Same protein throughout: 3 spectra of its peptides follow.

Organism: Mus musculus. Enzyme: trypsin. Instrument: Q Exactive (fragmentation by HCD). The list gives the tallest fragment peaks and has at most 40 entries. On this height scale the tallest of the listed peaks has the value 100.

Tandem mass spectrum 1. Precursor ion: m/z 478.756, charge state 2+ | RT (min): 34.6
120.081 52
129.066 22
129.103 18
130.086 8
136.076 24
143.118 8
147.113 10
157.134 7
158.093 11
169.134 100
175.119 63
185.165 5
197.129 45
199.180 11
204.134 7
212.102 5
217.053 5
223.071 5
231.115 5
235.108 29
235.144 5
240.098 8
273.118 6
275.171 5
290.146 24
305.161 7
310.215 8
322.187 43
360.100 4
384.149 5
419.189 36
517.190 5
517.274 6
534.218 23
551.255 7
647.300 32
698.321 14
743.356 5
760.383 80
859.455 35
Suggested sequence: PVLLDEDR, probability 0.99
Ions assigned: y1-NH3 158.093, a2 169.134, y1 175.119, b2 197.129, y2-NH3 273.118, y2 290.146, b3 310.215, y3 419.189, y4-NH3 517.190, y4 534.218, y5 647.300, y6-NH3 743.356, y6 760.383, y7 859.455

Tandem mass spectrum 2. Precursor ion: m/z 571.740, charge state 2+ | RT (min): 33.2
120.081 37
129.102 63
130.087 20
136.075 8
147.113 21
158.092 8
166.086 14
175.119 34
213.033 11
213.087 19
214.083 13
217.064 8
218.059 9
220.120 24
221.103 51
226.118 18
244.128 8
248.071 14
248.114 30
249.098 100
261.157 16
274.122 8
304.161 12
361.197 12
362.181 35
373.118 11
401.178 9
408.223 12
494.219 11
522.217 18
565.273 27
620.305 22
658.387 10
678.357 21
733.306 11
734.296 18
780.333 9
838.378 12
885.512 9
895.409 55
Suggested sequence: SC[Carbamidomethyl]GC[Carbamidomethyl]IFQDR, probability 0.99
Ions assigned: imm F 120.081, y1-NH3 158.092, y1 175.119, b2 248.071, y3-NH3 401.178, y4 565.273, y5 678.357, y7 895.409

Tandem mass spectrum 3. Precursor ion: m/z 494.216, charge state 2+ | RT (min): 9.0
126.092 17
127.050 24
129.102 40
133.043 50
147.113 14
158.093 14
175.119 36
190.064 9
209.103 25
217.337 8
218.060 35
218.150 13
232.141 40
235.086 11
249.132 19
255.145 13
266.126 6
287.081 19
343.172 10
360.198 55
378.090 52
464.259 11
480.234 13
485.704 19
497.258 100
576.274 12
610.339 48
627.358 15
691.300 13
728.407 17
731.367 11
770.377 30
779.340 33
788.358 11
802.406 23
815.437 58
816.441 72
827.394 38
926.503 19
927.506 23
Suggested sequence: C[Carbamidomethyl]GC[Carbamidomethyl]LHQGR, probability 0.99
Ions assigned: a1 133.043, y1-NH3 158.093, y1 175.119, a2 190.064, b2 218.060, y2 232.141, y4^2 249.132, int HQ 266.126, y3-NH3 343.172, y3 360.198, b3 378.090, y4-NH3 480.234, precursor-NH3^2 485.704, y4 497.258, y5 610.339, y6 770.377, y7 827.394

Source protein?
Mucin-2 (Fcgbpl1, E9PVG8).